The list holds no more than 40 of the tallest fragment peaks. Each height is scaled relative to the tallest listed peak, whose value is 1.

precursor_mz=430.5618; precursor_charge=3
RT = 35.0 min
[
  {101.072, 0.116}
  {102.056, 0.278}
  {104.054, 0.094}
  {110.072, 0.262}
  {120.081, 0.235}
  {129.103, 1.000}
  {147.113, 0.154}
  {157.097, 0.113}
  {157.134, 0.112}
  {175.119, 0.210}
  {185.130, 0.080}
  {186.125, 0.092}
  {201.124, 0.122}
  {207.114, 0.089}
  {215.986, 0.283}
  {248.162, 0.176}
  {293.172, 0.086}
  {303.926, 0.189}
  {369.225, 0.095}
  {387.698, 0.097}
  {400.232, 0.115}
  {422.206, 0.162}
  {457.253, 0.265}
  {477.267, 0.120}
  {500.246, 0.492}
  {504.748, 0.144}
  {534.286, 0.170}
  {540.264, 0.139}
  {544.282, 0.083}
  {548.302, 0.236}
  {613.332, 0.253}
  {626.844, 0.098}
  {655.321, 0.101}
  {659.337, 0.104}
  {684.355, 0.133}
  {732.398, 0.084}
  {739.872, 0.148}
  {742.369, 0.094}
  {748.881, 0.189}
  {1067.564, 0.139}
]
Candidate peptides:
1. IRDDLEATQTK	0.99
PTMs: none | Chemical formula: C53H92N16O21 | Calculated mass: 1288.6623 Da | Matched intensity: 42% | Bond coverage: 6 of 10 | Species: Mus musculus | Residues the ladder does not order: I1-D4, T8-Q9
Fragment annotation:
147.113,y1
248.162,y2
477.267,y4
548.302,y5
500.246,b4
613.332,b5
742.369,b6
129.103,y1-H2O
659.337,y6-H2O
101.072,imm(Q)
102.056,imm(E)

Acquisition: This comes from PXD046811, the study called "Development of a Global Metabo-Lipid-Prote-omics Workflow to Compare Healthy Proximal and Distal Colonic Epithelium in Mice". This sample is of Mus musculus origin. The sample: genotype: wild type; health: healthy. For digestion, trypsin was used. The measurements used Q Exactive HF-X as the mass spectrometer and HCD for fragmentation.